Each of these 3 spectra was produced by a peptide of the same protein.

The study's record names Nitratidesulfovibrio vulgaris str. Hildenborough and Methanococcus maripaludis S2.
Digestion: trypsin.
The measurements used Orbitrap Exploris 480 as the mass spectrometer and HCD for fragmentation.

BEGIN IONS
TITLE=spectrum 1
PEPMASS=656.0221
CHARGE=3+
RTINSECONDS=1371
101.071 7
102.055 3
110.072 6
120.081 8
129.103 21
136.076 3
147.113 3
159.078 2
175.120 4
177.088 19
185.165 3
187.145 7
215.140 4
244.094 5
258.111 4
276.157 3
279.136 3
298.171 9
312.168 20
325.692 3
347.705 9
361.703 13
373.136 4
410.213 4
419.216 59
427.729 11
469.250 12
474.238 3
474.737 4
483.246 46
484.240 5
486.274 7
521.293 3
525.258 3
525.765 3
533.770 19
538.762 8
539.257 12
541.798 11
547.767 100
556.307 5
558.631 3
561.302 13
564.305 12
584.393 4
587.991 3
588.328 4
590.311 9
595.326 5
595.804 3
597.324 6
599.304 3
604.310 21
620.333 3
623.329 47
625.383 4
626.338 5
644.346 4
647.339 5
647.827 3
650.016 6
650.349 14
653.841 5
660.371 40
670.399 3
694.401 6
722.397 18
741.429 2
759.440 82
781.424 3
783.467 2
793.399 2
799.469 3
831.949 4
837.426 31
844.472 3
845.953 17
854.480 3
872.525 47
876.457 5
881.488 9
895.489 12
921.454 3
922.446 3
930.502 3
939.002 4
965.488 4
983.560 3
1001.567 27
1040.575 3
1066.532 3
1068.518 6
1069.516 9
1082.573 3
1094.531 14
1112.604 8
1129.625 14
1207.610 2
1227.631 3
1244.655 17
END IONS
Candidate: TLRDHVDQEIVVREVSA [confident]
What each peak is: b9 2+ = 547.767, y7 = 759.440, b7 2+ = 419.216, y8 = 872.525, b5 = 623.329, b8 2+ = 483.246, y6 = 660.371, b7 = 837.426, y9 = 1001.567, b10 2+ = 604.310, b5 2+ = 312.168, y2 = 177.088, b6 = 722.397, b14 2+ = 845.953, y11 = 1244.655, prec-NH3 3+ = 650.349, y10 = 1129.625, b9 = 1094.531, b6 2+ = 361.703, y5 = 561.302, b9-NH3 2+ = 539.257, b15 2+ = 895.489, b9-H2O 2+ = 538.762, y10-NH3 = 1112.604, imm. Q = 101.071, a2 = 187.145, b4 = 486.274, prec-H2O 3+ = 650.016, a6 = 694.401, imm. H = 110.072, internal DQ = 244.094, b11 2+ = 653.841, y10-H2O 2+ = 556.307, y15 2+ = 876.457, b16 2+ = 939.002, internal DQE = 373.136, b8-NH3 2+ = 474.737, b8 = 965.488, b7-H2O 2+ = 410.213, internal QE = 258.111, b2 = 215.140, imm. E = 102.055, b8-H2O 2+ = 474.238, y9-H2O = 983.560, y3 = 276.157, y11-NH3 = 1227.631, b13 2+ = 781.424, a9 = 1066.532, y7-H2O = 741.429, b10 = 1207.610, y2-H2O = 159.078

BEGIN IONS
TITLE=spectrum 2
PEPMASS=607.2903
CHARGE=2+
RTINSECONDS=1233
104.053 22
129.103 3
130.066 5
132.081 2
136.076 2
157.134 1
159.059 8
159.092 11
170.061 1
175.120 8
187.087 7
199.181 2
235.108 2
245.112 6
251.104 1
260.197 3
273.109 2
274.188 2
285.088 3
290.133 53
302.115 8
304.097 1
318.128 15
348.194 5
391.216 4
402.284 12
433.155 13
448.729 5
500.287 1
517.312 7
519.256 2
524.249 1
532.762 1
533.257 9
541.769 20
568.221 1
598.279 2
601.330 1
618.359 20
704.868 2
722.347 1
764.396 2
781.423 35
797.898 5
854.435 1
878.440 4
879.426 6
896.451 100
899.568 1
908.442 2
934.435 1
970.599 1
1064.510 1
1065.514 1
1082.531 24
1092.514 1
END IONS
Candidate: MWDYTDKVR [confident]
What each peak is: y7 = 896.451, a2 = 290.133, y6 = 781.423, y8 = 1082.531, imm. M = 104.053, y5 = 618.359, y8 2+ = 541.769, b2 = 318.128, b3 = 433.155, y3 = 402.284, imm. W = 159.092, y8-NH3 2+ = 533.257, internal WD = 302.115, y1 = 175.120, y4 = 517.312, y7-NH3 = 879.426, y7 2+ = 448.729, y7-H2O = 878.440, y6 2+ = 391.216, y2 = 274.188, imm. Y = 136.076, prec-H2O 2+ = 598.279, y6-NH3 = 764.396, y8-H2O 2+ = 532.762, y5-NH3 = 601.330, y4-NH3 = 500.287

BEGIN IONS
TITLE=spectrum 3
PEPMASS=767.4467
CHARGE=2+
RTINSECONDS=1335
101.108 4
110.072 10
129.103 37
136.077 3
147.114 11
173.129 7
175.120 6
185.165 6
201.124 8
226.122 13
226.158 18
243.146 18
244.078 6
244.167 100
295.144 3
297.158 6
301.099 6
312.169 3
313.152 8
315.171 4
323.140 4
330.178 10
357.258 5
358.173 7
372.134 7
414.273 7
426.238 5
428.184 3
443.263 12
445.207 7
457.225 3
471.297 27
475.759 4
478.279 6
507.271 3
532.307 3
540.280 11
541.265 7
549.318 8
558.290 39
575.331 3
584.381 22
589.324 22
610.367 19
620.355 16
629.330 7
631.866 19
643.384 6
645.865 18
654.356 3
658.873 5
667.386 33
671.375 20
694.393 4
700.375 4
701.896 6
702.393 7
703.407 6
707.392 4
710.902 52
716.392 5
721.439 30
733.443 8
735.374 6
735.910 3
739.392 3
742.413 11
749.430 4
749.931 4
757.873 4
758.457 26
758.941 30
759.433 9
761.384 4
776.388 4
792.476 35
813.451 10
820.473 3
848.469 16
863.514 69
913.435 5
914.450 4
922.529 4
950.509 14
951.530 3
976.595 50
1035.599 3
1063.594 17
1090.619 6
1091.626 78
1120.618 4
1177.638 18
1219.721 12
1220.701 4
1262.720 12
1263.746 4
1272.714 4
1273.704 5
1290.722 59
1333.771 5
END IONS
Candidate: ISNKDIAAHLGGLPK [confident]
What each peak is: y2 = 244.167, y11 = 1091.626, y9 = 863.514, b13 = 1290.722, y14 2+ = 710.902, y10 = 976.595, b5 = 558.290, y1-H2O = 129.103, y8 = 792.476, y13 2+ = 667.386, y7 = 721.439, y5 = 471.297, b12 2+ = 589.324, y6 = 584.381, b6 = 671.375, y12 2+ = 610.367, internal NK = 243.146, y2-H2O = 226.158, b13 2+ = 645.865, b12 = 1177.638, b10 = 1063.594, b9 = 950.509, y12 = 1219.721, a13 = 1262.720, b4 = 443.263, y1 = 147.114, b5-H2O = 540.280, b7 = 742.413, internal SNK = 330.178, b8 = 813.451, imm. H = 110.072, b2 = 201.124, a2 = 173.129, internal SNKD = 445.207, y14-NH3 2+ = 702.393, y4 = 414.273, b5-NH3 = 541.265, internal NKD = 358.173, a6 = 643.384, y14-H2O 2+ = 701.896, b3-H2O = 297.158, y13 = 1333.771, y13-NH3 2+ = 658.873, b13-NH3 = 1273.704, b4-NH3 = 426.238, b11 = 1120.618, b9 2+ = 475.759, b13-H2O = 1272.714, b3 = 315.171, b14 2+ = 694.393, imm. K = 101.108, internal SNK-H2O = 312.169, a10 = 1035.599

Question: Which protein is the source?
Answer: Nitrogen fixation protein NifU (DVU_0665, Q72EB3, Nitratidesulfovibrio vulgaris).

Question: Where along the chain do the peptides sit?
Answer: MWDYTDKVR (1-9), ISNKDIAAHLGGLPK (86-100), TLRDHVDQEIVVREVSA (265-281).

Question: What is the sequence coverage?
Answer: Coverage by residue: 41 of 281 (15%).